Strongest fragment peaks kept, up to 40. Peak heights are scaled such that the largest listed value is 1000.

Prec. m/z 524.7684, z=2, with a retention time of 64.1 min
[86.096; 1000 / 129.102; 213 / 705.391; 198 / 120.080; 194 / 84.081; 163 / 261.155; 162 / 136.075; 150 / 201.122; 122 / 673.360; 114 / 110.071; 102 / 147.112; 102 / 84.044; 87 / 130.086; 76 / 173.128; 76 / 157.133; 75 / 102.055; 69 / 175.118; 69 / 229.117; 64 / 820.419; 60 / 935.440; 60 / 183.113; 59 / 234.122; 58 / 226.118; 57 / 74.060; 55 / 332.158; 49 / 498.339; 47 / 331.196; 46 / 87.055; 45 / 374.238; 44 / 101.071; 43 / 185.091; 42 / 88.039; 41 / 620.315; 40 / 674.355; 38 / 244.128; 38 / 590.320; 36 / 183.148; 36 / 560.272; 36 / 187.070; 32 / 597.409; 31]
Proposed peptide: IDDPSFINK - secure
Modified residues: none
Calculated mass: 1047.5237 Da
Error: -1.4 ppm
Explained intensity: 66%
Bonds covered: 6 of 8
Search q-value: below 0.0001
Precursor neutral mass: 1047.522 Da
Peak labels: {"86.10": "immonium L/I", "129.10": "y1-H2O", "705.39": "y6", "120.08": "immonium F", "84.08": "immonium K-NH3", "261.16": "y2", "201.12": "a2", "147.11": "y1", "130.09": "y1-NH3", "229.12": "b2", "820.42": "y7", "935.44": "y8", "332.16": "internal PSF", "87.06": "immonium N", "374.24": "y3", "185.09": "internal PS", "88.04": "immonium D", "244.13": "y2-NH3"}

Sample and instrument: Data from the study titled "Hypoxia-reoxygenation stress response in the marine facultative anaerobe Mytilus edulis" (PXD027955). organism=Mytilus edulis. Digestive gland mitochondria; Pro-Q Diamond phosphoprotein enrichment; short SDS-PAGE, in-gel reduction, alkylation, trypsin digestion, StageTip cleanup; nano-LC reversed phase ESI-MS/MS on Q Exactive Plus, label-free. Experimental condition: material: digestive gland mitochondria; extract: phosphoprotein enrichment; treatment: normoxic control. The digesting enzyme was trypsin.